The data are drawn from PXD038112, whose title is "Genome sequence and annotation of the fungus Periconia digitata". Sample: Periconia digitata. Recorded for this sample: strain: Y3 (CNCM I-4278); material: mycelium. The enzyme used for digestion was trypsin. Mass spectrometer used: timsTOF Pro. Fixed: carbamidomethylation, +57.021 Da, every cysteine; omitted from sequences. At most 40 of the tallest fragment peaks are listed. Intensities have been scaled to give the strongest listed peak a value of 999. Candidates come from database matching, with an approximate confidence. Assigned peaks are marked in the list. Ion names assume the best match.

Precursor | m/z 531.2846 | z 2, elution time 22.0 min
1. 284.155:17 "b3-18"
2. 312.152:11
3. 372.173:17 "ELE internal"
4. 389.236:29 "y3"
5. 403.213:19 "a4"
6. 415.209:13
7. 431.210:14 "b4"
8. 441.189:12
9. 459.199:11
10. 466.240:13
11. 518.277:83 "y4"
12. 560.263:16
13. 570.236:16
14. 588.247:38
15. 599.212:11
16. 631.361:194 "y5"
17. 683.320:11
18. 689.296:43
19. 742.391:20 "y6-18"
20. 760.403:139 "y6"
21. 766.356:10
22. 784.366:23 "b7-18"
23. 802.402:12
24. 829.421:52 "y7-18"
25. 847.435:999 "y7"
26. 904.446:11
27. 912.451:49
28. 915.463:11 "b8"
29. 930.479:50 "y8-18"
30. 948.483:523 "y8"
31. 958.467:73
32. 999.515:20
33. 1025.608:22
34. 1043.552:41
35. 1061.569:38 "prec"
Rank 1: LTSELEELK, probability 99%
Modifications: none
Molecular formula: C46H80N10O18
Monoisotopic mass: 1060.5652 Da
Error: -9.9 ppm
Matched intensity: 84%
Backbone bonds with an ion: 7 of 8
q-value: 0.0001
Source protein: Uncharacterized protein (PDIGIT_LOCUS7175, A0A9W4UFV2)
Location: 478-486
Protein's organism: Periconia digitata
Stretches of unproven order: E7-L8